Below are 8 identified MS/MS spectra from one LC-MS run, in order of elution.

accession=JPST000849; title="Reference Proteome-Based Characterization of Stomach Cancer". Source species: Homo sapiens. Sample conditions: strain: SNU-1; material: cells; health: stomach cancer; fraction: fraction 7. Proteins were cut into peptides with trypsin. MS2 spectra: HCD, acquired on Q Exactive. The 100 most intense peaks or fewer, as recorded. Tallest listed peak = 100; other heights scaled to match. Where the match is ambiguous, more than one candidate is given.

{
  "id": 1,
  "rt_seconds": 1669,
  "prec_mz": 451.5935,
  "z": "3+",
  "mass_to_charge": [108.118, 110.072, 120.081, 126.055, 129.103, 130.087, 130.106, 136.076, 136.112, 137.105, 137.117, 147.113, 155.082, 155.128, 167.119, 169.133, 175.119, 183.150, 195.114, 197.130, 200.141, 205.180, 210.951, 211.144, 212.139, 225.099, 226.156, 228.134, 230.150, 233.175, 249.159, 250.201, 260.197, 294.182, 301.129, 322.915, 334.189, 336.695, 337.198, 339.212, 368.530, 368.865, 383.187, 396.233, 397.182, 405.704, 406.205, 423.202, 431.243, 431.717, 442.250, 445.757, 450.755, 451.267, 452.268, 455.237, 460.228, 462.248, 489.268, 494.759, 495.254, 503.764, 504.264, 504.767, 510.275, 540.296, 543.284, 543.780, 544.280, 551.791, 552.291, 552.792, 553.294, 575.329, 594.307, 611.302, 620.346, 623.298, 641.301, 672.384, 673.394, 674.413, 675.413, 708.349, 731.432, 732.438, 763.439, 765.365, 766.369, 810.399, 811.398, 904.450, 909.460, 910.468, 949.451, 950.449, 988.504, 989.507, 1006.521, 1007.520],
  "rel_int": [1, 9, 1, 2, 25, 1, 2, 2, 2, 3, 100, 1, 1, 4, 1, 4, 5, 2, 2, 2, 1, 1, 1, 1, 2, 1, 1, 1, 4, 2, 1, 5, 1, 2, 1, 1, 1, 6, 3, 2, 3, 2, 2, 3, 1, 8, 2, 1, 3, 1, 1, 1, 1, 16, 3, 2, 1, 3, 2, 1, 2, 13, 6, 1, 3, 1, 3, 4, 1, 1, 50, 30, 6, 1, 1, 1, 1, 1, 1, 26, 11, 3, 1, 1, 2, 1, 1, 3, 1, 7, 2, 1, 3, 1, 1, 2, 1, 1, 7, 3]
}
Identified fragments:
137.12: y1-H2O
552.29: y10++
552.79: y10++ iso1
503.76: y9++
110.07: Imm-H
405.70: y7++
810.40: y7
1006.52: y9
504.26: y9++ iso1
553.29: y10++ iso2
250.20: b2
155.13: y1
543.78: y10-NH3++
1007.52: y9 iso1
909.46: y8
543.28: y10-H2O++
510.28: y5
396.23: y4
368.53: y10+++
431.24: internal PPVH
294.18: internal PPV
368.87: y10+++ iso1
136.08: Imm-Y
811.40: y7 iso1
495.25: y9-NH3++
339.21: y3
455.24: y8++
233.18: b2-NH3
406.21: y7++ iso1
504.77: y9++ iso2
494.76: y9-H2O++
910.47: y8 iso1
708.35: internal PPVHYN
334.19: internal PVH
620.35: y11++
989.51: y9-H2O iso1
544.28: y10-NH3++ iso1
594.31: internal PPVHY
988.50: y9-H2O
ID: LK(+8.01)PPVHYNGPSK(+8.01) - 0.99

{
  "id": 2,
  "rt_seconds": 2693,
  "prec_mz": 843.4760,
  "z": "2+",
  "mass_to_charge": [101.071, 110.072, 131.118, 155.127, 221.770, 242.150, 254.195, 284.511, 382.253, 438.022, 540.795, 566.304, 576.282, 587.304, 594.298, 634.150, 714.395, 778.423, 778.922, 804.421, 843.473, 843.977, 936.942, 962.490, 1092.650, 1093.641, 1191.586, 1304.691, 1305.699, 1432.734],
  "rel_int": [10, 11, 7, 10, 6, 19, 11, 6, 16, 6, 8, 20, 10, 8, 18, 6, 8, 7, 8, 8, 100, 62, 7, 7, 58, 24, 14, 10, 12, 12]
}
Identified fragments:
843.47: prec++
843.98: prec++ iso1
1092.65: y10
566.30: a5
242.15: b2
594.30: b5
382.25: y3
1432.73: b13
1305.70: b12 iso1
254.20: y2
110.07: Imm-H
576.28: b5-H2O
1304.69: b12
101.07: Imm-Q
155.13: y1
714.40: y13-NH3++
778.92: y14-NH3++ iso1
587.30: b11-H2O++
778.42: y14-NH3++
962.49: b9
ID: LQQSHPLSATQIQVK(+8.01) - 0.99

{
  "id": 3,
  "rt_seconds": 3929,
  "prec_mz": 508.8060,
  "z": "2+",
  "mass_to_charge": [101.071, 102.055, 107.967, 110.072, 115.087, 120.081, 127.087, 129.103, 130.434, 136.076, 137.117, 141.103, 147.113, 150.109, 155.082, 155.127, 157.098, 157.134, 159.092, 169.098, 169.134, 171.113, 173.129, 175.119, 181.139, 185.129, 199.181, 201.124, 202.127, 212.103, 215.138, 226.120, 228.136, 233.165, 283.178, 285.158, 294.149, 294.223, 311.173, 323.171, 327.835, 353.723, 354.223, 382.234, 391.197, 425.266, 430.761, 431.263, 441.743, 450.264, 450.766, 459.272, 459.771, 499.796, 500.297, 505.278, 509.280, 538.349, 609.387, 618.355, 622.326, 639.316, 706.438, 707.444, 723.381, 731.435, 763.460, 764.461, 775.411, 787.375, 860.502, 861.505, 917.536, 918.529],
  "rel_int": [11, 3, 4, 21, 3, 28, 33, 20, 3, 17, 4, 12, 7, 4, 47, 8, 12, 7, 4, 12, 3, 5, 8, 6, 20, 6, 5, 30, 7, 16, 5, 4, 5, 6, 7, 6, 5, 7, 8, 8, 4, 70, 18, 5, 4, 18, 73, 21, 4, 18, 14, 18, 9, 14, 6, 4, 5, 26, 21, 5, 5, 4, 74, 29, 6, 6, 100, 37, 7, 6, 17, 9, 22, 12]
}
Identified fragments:
763.46: y7
706.44: y6
430.76: y8++
353.72: y6++
155.08: internal GP
764.46: y7 iso1
127.09: internal GP-CO
707.44: y6 iso1
538.35: y4
917.54: y9
431.26: y8++ iso1
609.39: y5
129.10: a2
181.14: y1
425.27: y3
354.22: y6++ iso1
459.27: y9++
212.10: internal GPG
499.80: prec-H2O++
157.10: b2
141.10: internal PA-CO
169.10: internal PA
459.77: y9++ iso1
311.17: b4
323.17: internal PGPA
294.22: y2
283.18: a4
157.13: internal AL-CO
185.13: internal AL
500.30: prec-H2O++ iso1
723.38: b8
382.23: y7++
226.12: internal GPA
ID: VGPGPALMLR(+6.02) - 0.99

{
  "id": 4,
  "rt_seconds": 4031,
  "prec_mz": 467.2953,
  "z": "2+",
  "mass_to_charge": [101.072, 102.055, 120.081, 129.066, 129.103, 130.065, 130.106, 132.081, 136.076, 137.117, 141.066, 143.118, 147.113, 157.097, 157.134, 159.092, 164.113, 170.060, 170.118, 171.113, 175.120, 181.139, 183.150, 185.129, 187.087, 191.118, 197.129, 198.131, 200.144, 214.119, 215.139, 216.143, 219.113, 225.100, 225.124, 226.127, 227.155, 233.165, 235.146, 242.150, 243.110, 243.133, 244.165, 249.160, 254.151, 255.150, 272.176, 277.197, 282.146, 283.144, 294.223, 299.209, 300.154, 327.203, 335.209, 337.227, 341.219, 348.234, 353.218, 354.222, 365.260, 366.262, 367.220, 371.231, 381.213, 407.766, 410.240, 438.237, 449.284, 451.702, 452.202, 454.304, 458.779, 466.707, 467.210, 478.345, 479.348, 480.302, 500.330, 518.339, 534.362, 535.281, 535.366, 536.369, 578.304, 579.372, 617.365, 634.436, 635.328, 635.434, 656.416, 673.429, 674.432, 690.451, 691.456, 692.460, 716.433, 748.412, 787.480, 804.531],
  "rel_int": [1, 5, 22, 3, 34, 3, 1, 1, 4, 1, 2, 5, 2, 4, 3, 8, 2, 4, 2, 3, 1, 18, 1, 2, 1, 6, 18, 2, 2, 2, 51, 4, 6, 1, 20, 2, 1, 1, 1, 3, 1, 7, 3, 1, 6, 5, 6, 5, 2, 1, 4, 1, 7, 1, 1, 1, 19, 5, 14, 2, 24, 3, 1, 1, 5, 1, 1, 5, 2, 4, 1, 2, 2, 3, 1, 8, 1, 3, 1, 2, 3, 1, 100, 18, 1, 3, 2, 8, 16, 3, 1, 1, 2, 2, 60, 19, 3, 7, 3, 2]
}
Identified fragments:
535.37: y5
691.46: y7
215.14: a2
129.10: internal GV-CO
365.26: y3
225.12: b2-H2O
692.46: y7 iso1
341.22: internal VGIA
536.37: y5 iso1
181.14: y1
478.35: y4
634.44: y6
300.15: b3
243.13: b2
438.24: b5-H2O
381.21: b4-H2O
348.23: y3-NH3
143.12: internal LG-CO
277.20: y2-NH3
102.06: a1
216.14: a2 iso1
157.10: internal GV
294.22: y2
171.11: internal LG
242.15: internal GIA
366.26: y3 iso1
635.43: y6 iso1
157.13: internal IA-CO
282.15: b3-H2O
458.78: prec-NH3++
164.11: y1-NH3
674.43: y7-NH3
214.12: internal GVG
185.13: internal IA
518.34: y5-NH3
226.13: b2-H2O iso1
130.11: internal GV-CO iso1
327.20: internal LGVG
479.35: y4 iso1
ID: ELGVGIALR(+6.02) - 0.99

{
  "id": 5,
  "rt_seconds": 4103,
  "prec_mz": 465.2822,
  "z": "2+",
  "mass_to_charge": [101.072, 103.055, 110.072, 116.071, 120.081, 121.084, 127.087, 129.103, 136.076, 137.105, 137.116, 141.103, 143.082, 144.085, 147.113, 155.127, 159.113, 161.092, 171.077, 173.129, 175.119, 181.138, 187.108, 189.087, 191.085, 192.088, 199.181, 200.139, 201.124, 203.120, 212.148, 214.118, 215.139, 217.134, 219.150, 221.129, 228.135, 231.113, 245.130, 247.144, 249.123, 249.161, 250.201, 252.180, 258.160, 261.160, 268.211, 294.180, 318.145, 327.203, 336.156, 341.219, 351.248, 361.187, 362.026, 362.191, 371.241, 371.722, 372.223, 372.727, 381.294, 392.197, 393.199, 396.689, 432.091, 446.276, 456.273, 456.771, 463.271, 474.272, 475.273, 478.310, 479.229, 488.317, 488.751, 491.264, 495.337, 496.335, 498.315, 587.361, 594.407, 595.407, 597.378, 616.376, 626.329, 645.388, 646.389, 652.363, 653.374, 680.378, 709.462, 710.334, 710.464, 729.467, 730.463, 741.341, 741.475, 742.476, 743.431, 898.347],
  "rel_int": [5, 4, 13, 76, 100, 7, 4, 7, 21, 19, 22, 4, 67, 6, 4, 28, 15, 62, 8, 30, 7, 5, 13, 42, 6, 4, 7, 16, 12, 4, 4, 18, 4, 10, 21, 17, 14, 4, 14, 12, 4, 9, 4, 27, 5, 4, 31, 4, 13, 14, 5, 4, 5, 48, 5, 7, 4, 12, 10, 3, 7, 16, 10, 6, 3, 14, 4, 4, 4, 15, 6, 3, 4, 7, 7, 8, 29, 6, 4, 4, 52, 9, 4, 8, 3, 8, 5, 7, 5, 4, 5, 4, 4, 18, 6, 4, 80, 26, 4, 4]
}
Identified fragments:
120.08: Imm-F
741.48: y6
161.09: a2
594.41: y5
361.19: internal FVN
189.09: b2
268.21: y2
495.34: y4
155.13: y1
742.48: y6 iso1
137.12: y1-H2O
474.27: internal FVNI
327.20: internal VNI
318.15: b3-H2O
595.41: y5 iso1
171.08: b2-H2O
381.29: y3
362.19: internal FVN iso1
121.08: Imm-F iso1
475.27: internal FVNI iso1
336.16: b3
456.77: prec-NH3++
456.27: prec-H2O++
250.20: y2-H2O
341.22: internal NIL
371.24: y6++
478.31: y4-NH3
ID: STFVNILK(+8.01) - 0.99

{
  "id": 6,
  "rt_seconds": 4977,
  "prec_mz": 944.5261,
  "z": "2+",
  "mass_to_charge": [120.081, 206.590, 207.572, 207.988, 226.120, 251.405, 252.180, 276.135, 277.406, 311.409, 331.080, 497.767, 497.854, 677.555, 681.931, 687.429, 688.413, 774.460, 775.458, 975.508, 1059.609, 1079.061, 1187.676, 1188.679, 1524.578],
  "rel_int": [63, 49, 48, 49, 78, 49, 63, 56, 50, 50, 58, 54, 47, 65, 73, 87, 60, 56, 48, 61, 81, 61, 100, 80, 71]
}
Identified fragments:
1187.68: y11
687.43: y6
1188.68: y11 iso1
120.08: Imm-F
252.18: y2
276.14: b2
774.46: y7
775.46: y7 iso1
ID: FQSPQIQATISPPLQPK(+8.01) - 0.90

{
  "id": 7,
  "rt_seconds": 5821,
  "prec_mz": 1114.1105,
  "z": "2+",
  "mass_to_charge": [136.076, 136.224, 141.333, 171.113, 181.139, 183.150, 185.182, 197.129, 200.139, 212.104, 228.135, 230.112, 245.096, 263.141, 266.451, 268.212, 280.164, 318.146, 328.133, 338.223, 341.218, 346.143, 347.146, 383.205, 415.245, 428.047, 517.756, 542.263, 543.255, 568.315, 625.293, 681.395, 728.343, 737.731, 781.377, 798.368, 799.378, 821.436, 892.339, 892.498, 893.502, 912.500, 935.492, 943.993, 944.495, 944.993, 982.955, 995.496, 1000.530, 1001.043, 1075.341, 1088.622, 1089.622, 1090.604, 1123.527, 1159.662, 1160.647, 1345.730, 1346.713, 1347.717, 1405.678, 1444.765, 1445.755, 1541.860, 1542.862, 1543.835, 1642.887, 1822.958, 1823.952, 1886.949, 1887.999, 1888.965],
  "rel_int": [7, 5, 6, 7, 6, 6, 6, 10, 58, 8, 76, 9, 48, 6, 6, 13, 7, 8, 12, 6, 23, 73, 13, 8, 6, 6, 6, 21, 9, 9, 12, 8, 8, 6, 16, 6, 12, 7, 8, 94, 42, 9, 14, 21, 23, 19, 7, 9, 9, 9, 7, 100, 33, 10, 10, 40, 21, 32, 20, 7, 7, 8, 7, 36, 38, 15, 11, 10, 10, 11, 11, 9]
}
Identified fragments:
1088.62: y10
892.50: y8
228.14: b2
346.14: internal PM(+15.99)T
200.14: a2
245.10: internal PM(+15.99)
893.50: y8 iso1
1159.66: y11
1542.86: y14 iso1
1541.86: y14
1089.62: y10 iso1
1345.73: y12
944.50: y17++ iso1
341.22: b3
542.26: internal PM(+15.99)TPV
943.99: y17++
944.99: y17++ iso2
935.49: y17-NH3++
268.21: y2
347.15: internal PM(+15.99)T iso1
625.29: internal PNLNAD
328.13: internal PM(+15.99)T-H2O
1642.89: y15
197.13: internal PV
568.32: y5
1000.53: y18++
681.40: y6
212.10: internal PN
383.21: internal PVW
728.34: internal PM(+15.99)TPVW
ID: NILPM(+15.99)TPVWAPVPNLNADLK(+8.01) - 0.99

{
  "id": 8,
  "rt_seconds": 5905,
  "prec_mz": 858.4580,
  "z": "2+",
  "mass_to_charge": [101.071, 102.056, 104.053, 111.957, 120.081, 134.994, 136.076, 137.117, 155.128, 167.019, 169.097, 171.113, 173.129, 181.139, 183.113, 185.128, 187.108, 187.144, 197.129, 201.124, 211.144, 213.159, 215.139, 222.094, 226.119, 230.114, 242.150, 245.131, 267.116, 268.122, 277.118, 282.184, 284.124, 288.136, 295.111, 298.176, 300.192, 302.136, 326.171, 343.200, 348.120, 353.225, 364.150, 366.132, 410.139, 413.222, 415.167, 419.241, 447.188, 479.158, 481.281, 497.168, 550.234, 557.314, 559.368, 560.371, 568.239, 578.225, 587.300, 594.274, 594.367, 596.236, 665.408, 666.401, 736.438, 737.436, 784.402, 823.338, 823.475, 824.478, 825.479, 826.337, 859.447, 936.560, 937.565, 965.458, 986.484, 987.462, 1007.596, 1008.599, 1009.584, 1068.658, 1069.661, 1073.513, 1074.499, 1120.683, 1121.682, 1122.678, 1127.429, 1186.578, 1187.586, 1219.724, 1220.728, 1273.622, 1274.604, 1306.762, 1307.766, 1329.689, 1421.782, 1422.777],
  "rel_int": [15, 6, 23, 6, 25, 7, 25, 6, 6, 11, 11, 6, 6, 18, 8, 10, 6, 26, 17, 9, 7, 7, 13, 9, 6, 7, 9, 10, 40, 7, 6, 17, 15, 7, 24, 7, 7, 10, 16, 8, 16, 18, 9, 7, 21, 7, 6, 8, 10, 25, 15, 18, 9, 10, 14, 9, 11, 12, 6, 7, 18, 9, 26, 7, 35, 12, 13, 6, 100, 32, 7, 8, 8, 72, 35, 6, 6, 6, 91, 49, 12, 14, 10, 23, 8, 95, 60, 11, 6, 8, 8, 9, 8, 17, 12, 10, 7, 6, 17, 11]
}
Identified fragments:
823.48: y8
1120.68: y11
1007.60: y10
936.56: y9
1121.68: y11 iso1
1008.60: y10 iso1
267.12: a2
937.57: y9 iso1
736.44: y7
824.48: y8 iso1
665.41: y6
479.16: b4-H2O
136.08: Imm-Y
295.11: b2
104.05: Imm-M
410.14: b3
594.37: y5
181.14: y1
353.23: y3
497.17: b4
282.18: y2
1421.78: y14
348.12: internal YDS-H2O
481.28: y4
284.12: internal DSV-H2O
101.07: Imm-Q
578.23: b5-H2O
737.44: y7 iso1
169.10: internal SV-H2O
1422.78: y14 iso1
1122.68: y11 iso2
302.14: internal DSV
1306.76: y13
185.13: internal LA
1219.72: y12
201.12: internal LS
242.15: internal LQ
596.24: b5
343.20: internal ALSA
1220.73: y12 iso1
183.11: internal LS-H2O
1307.77: y13 iso1
230.11: internal SAA
213.16: internal VL
300.19: internal SVL
366.13: internal YDS
825.48: y8 iso2
268.12: a2 iso1
187.11: internal SV
173.13: internal LS-CO
ID: MYDSVLALSAALQATR(+6.02) - 0.99